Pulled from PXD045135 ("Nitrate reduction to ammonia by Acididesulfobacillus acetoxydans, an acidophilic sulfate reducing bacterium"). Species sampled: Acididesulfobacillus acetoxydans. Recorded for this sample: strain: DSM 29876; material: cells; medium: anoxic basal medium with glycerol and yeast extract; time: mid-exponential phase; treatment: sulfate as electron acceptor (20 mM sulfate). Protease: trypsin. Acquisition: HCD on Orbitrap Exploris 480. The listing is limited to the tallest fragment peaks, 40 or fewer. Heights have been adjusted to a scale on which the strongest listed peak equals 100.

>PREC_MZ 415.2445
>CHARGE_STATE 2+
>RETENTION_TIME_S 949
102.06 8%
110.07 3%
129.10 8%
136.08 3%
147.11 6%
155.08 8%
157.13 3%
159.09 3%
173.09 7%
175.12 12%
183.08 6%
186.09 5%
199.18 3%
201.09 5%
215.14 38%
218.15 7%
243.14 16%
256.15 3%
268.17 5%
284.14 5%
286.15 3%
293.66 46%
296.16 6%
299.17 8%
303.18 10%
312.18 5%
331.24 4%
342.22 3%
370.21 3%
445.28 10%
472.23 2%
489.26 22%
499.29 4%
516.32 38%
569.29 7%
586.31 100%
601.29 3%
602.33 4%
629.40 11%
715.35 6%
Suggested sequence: EAIANLAK
Match confidence: 99%
Mods: none; Formula: C36H64N10O12; Precursor error: +4.7 ppm; Protein: Adenylyl-sulfate reductase (DEACI_0465, A0A8S0XAH9); Species: Acididesulfobacillus acetoxydans; Cleavage: one end was not made by the enzyme
Fragment ions: y5 (516.32); y6 (629.40); y4 (445.28); a1 (102.06); y1-H2O (129.10); internal-IAN (299.17); y2 (218.15); a2 (173.09); b2-H2O (183.08); b3-H2O (296.16); y1 (147.11); b2 (201.09); y3 (331.24); y5-NH3 (499.29); internal-AIAN (370.21)